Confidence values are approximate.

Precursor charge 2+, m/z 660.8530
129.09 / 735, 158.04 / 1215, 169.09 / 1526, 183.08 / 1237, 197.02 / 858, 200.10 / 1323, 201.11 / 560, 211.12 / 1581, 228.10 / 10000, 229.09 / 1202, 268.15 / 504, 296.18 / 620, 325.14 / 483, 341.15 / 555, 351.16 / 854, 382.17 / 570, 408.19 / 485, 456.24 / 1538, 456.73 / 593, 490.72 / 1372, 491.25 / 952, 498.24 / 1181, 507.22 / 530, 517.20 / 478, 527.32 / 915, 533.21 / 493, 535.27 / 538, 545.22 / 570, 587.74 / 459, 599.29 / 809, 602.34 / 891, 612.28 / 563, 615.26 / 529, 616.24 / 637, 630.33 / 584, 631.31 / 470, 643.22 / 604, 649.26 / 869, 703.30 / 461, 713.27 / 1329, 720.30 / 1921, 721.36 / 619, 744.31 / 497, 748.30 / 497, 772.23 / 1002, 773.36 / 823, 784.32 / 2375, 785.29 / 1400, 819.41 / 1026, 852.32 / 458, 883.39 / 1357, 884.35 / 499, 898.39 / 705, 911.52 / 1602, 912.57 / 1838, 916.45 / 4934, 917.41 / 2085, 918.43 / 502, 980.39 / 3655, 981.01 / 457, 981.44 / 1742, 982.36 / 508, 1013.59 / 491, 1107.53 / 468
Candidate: LNIPVANTFM(+15.99)GK
Match probability: 0.99
Also possible: none
PTMs: oxidation on M10
Chemical formula: C59H97N15O17S
Monoisotopic mass: 1319.6908 Da
Precursor error: +0.5 ppm
Protein: Acetolactate synthase, large subunit (Tery_1928, Q113Z1)
Protein positions: 223-234
Measured neutral mass: 1319.691 Da
Interpreted peaks: 129.09 y1-H2O, 200.10 a2, 211.12 b2-NH3, 228.10 b2, 341.15 b3, 351.16 y3, 490.72 y9 2+, 498.24 y4, 599.29 y5, 713.27 y6, 784.32 y7, 785.29 y7 M+1, 883.39 y8, 884.35 y8 M+1, 980.39 y9

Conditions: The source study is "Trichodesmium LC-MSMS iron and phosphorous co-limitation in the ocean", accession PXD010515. Sample species: Trichodesmium erythraeum IMS101. Sample conditions: strain: IMS101. The peptides result from digestion with trypsin. The peptides were measured on Orbitrap Fusion. Fragment m/z values are accurate only to about 0.5.